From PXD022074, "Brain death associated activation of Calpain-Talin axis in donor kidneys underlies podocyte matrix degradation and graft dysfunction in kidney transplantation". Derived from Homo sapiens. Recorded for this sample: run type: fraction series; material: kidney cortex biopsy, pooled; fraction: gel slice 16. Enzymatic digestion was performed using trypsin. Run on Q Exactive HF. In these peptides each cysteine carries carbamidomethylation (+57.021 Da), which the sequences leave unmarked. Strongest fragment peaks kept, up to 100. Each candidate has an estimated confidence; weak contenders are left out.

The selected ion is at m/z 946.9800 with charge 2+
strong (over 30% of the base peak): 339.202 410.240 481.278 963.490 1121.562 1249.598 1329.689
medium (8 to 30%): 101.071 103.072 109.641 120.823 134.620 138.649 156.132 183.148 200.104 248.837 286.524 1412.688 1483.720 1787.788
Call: [+26.0157]-ALQAAYGASAPSMTSATLR (possible)
Labelled peaks: imm(Q) = 101.07, a2+ = 183.15, int QA = 200.10, b3+ = 339.20, b4+ = 410.24, b5+ = 481.28, y9+ = 963.49, y11+ = 1121.56, y14+ = 1412.69, y15+ = 1483.72